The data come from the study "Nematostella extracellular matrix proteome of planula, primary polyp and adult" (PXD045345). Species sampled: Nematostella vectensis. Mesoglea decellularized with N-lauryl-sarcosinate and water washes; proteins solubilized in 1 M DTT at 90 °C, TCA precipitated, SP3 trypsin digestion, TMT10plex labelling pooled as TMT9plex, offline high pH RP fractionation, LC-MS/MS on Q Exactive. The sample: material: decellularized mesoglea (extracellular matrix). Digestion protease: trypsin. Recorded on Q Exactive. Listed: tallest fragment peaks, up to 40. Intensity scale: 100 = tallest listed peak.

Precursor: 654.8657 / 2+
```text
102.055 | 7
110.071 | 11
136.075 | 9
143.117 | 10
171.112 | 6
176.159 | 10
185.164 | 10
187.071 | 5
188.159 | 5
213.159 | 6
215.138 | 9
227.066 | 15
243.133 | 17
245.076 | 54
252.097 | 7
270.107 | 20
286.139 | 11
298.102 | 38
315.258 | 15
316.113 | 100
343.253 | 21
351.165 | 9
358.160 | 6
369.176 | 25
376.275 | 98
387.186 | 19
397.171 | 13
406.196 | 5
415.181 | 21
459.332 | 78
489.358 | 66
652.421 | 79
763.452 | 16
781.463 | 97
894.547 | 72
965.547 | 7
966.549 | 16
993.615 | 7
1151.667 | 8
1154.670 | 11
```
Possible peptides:
- EDAVIEYLK(+229.16) (0.99)
Modifications: a TMT 6/10/11-plex tag on K9; Elemental formula: C57[13C]4H98N11[15N]O19; Error: -0.6 ppm; Matched intensity: 76%; Bond coverage: 7 of 8; Protein match: FERM domain-containing protein (NEMVEDRAFT_v1g247943, A7SXF9); Residues whose order the peaks leave open: E1-D2
Labelled peaks: 102.055 = a1, 136.075 = immonium Y, 143.117 = internal AV-CO, 171.112 = internal AV, 185.164 = internal VI-CO, 187.071 = internal DA, 213.159 = internal VI, 215.138 = internal IE-CO, 227.066 = b2-H2O, 243.133 = internal IE, 245.076 = b2, 286.139 = internal DAV, 298.102 = b3-H2O, 316.113 = b3, 376.275 = y1, 387.186 = a4, 397.171 = b4-H2O, 406.196 = internal IEY, 415.181 = b4, 489.358 = y2, 652.421 = y3, 763.452 = y4-H2O, 781.463 = y4, 894.547 = y5, 993.615 = y6